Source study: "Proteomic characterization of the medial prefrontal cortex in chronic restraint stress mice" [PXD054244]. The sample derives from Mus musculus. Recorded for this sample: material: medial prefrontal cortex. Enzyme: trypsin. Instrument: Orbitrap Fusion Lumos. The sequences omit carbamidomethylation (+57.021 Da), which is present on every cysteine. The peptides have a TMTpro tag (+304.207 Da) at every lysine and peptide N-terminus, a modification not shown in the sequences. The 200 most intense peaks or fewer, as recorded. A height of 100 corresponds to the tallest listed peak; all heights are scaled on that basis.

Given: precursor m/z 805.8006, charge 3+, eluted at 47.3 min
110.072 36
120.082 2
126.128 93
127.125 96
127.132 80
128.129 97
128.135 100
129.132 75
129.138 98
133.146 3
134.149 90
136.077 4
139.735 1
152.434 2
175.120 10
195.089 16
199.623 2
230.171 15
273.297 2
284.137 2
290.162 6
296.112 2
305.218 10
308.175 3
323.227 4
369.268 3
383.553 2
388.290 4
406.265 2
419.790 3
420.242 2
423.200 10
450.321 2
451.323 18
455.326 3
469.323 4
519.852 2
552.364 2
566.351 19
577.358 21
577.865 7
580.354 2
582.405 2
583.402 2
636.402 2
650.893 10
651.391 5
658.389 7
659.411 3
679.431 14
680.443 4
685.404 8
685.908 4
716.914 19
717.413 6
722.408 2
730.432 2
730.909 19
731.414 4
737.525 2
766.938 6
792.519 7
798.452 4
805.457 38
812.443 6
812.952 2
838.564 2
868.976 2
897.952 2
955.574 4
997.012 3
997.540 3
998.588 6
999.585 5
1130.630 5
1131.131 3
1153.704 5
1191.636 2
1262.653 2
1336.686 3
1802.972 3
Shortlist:
1. KTVTDFCYLLDK [confident, 99%]
Calculated monoisotopic mass: 2414.3701 Da; Precursor error: +4.1 ppm; Explained intensity: 77%; Species: Mus musculus; Observed mass: 2414.380 Da
Peak labels: immonium F = 120.082 | tag reporter = 126.128 | tag reporter = 127.125 | tag reporter = 127.132 | tag reporter = 128.129 | tag reporter = 128.135 | tag reporter = 129.132 | tag reporter = 129.138 | tag reporter = 133.146 | tag reporter = 134.149 | immonium Y = 136.077 | tag ion = 305.218 | b1++ = 369.268 | b2++ = 419.790 | y1 = 451.323 | b3++ = 469.323 | b4++ = 519.852 | y2 = 566.351 | b5++ = 577.358 | b5++ 13C = 577.865 | b6++ = 650.893 | b6++ 13C = 651.391 | y3 = 679.431 | b7-NH3++ = 722.408 | b7++ = 730.909 | b7++ 13C = 731.414 | b1 = 737.525 | y4 = 792.519 | b8++ = 812.443 | b8++ 13C = 812.952 | b2 = 838.564 | b9++ = 868.976 | y5 = 955.574 | b5 = 1153.704 | y7 = 1262.653